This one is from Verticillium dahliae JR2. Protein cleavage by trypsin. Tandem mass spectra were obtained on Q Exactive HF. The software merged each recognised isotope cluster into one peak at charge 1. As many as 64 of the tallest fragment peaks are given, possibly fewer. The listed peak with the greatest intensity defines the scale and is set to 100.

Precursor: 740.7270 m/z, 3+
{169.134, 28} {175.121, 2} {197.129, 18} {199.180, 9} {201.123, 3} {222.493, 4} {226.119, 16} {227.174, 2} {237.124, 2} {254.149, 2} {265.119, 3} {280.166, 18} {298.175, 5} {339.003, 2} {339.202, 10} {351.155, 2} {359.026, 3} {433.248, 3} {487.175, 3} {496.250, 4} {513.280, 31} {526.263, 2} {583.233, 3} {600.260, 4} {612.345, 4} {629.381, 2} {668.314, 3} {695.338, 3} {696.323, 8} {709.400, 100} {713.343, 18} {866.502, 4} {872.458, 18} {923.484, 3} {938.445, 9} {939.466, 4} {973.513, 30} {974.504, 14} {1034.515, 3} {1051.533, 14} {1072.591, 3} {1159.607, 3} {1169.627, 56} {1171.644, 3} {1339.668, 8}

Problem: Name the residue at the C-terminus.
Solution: The residue is arginine (R).

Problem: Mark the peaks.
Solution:
y1 +R	175.12
y5	513.28
y6 +V	612.35
y7 +P	709.40
y8 +Y	872.46
y9 +T	973.51
y10 +V	1072.59
y11 +P	1169.63
b2 +LL	227.17
b7	713.34
b9 +PQ	938.45
b10 +I	1051.53
y5-NH3	496.25
b7-H2O	695.34
b7-NH3	696.32
b10-NH3	1034.52
a2	199.18
int(PV-CO)	169.13
int(PV)	197.13
int(VT)	201.12
int(PQ)	226.12
int(TY-CO)	237.12
int(TY)	265.12
int(PVT-H2O)	280.17
int(PVT)	298.18
int(PQI)	339.20

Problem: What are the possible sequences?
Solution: LLGDENAPQIPVTYPVPSGPR - 0.99

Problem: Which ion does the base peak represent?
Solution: The ion observed at m/z 709.400 is y7. It represents the last 7 residues (PVPSGPR), charge 1+.